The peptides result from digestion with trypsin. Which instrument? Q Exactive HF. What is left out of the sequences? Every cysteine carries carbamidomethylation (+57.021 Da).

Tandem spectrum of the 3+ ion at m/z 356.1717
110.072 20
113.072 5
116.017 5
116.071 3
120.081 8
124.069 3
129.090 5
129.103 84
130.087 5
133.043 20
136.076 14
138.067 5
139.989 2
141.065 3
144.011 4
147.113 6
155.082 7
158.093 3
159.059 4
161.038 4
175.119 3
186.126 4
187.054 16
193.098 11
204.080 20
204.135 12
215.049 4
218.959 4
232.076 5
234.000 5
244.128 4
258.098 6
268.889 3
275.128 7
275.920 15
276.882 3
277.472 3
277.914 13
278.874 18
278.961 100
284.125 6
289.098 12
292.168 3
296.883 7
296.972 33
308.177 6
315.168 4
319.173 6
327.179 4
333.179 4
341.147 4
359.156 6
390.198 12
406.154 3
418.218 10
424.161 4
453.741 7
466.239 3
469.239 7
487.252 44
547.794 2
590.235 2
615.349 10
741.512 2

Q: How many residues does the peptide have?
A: 10 amino acid residues.

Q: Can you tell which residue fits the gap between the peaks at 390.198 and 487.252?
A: Between the peaks lies a gap of 97.054, matching proline (P), for which the residue mass is 97.053.

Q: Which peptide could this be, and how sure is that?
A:
- CAGYKPGEGK - 99%

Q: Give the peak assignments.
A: 129.103 y1-H2O, 487.252 y5, 133.043 a1, 204.080 a2, 136.076 imm. Y, 204.135 y2, 390.198 y4, 289.098 b3, 615.349 y6, 418.218 y8²⁺, 453.741 y9²⁺, 469.239 y5-H2O, 147.113 y1, 284.125 internal PGE, 308.177 y6²⁺, 359.156 b7-NH3²⁺, 232.076 b2, 130.087 y1-NH3, 341.147 internal PGEG, 186.126 y2-H2O, 244.128 y5²⁺, 315.168 y3-H2O, 333.179 y3

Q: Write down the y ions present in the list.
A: y1, y2, y3, y4, y5, y6, y8 and y9.